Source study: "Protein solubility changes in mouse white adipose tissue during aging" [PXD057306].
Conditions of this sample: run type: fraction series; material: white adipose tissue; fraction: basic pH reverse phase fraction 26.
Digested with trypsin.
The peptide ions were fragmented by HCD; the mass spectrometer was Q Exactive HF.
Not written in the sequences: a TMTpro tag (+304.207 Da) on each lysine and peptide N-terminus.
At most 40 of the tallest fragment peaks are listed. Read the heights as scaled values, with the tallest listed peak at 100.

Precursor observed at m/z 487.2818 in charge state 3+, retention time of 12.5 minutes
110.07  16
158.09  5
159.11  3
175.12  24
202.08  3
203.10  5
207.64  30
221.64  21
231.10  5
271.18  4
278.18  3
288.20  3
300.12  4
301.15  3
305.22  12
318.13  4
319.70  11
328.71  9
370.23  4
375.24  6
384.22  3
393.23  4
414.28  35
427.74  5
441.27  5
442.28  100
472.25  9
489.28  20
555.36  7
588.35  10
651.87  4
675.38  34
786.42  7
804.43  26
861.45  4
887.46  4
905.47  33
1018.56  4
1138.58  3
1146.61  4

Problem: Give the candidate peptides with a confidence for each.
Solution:
* HITESVNSIR: high, 99%

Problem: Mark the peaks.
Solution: 175.12 [y1] | 288.20 [y2] | 375.24 [y3] | 489.28 [y4] | 588.35 [y5] | 675.38 [y6] | 804.43 [y7] | 905.47 [y8] | 1018.56 [y9] | 442.28 [b1] | 221.64 [b1++] | 555.36 [b2] | 278.18 [b2++] | 328.71 [b3++] | 393.23 [b4++] | 158.09 [y1-NH3] | 271.18 [y2-NH3] | 472.25 [y4-NH3] | 786.42 [y7-H2O] | 887.46 [y8-H2O] | 319.70 [b3-H2O++] | 384.22 [b4-H2O++] | 427.74 [b5-H2O++] | 414.28 [a1] | 202.08 [internal NS] | 203.10 [internal TE-CO] | 231.10 [internal TE] | 300.12 [internal TES-H2O] | 301.15 [internal SVN] | 318.13 [internal TES] | 110.07 [H immonium] | 305.22 [tag ion]

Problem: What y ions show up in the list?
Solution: y1, y2, y3, y4, y5, y6, y7, y8 and y9.